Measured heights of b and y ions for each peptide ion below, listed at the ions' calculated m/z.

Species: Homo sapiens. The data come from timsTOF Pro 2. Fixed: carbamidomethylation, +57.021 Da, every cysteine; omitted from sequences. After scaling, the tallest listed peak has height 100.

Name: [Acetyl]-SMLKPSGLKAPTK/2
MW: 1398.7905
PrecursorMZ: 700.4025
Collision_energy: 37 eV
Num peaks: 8
261.09 100 b2
345.21 72 y3
374.17 43 b3
599.32 14 b5
801.48 6 y8
898.54 49 y9
1026.63 39 y10
1055.59 32 b10

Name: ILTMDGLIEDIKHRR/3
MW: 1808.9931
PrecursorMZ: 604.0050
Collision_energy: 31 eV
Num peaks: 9
227.18 21 b2
596.37 24 y4
618.86 29 y10²⁺
631.31 27 b6
676.38 39 y11²⁺
709.46 17 y5
741.90 33 y12²⁺
792.42 100 y13²⁺
848.96 36 y14²⁺

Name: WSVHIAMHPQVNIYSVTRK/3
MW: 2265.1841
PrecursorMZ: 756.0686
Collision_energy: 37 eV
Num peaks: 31
274.12 36 b2
404.26 45 y3
490.78 55 y8²⁺
503.33 42 y4
510.25 34 b4
530.26 64 b9²⁺
540.31 43 y9²⁺
590.36 29 y5
594.29 42 b10²⁺
604.34 62 y10²⁺
623.33 24 b5
643.83 43 b11²⁺
652.87 55 y11²⁺
694.37 61 b6
700.85 38 b12²⁺
721.40 35 y12²⁺
753.43 43 y6
757.39 78 b13²⁺
786.92 40 y13²⁺
822.44 100 y14²⁺
825.41 45 b7
838.92 30 b14²⁺
866.51 21 y7
878.98 39 y15²⁺
947.51 67 y16²⁺
962.47 35 b8
980.55 38 y8
997.04 58 y17²⁺
1040.56 38 y18²⁺
1079.62 29 y9
1304.73 33 y11

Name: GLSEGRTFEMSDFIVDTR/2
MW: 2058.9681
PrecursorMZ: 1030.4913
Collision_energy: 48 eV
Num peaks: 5
276.17 100 y2
750.41 52 y6
1083.51 49 y9
1310.57 63 b12
1460.67 48 y12